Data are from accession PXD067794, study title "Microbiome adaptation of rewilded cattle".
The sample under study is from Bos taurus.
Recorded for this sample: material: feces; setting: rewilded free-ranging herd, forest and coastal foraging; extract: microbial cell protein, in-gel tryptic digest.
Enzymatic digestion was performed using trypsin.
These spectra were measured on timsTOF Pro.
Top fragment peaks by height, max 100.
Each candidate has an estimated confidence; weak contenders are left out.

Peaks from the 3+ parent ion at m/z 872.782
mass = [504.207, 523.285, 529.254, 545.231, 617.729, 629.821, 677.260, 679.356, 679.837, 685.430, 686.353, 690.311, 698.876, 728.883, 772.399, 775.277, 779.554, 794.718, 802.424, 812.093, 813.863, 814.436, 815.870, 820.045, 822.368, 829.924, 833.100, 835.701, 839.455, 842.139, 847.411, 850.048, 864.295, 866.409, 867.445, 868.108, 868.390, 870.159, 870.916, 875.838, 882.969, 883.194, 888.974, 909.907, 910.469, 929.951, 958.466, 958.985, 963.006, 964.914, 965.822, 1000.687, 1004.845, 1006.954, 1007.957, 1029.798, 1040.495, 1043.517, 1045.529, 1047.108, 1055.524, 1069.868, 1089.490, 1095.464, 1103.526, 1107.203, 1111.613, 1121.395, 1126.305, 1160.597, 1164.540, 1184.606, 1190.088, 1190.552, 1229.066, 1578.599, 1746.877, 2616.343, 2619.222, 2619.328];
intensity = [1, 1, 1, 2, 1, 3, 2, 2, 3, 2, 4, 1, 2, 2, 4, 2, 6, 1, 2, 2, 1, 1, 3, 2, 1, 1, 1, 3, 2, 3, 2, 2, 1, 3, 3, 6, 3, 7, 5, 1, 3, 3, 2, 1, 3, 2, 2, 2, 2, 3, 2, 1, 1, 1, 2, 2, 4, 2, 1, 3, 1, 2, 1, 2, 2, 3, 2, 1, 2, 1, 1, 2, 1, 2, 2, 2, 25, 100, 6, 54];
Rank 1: VYREHPIFSEVVSDQEAVAALEK
Match confidence: good
Modified residues: none
Elemental formula: C117H182N30O38
Intensity explained: 34%
Taxon: Bos taurus
Neutral mass: 2615.324 Da
Residues the ladder does not order: V1-E10, Q15-E16, A17-V18, A19-K23
Ions assigned:
b10²⁺: 629.82
b11²⁺: 679.36
b12²⁺: 728.88
b13²⁺: 772.40
b14²⁺: 829.92
b16²⁺: 958.47
b18²⁺: 1043.52
y10-H2O: 1055.52
y11: 1160.60
p: 2616.34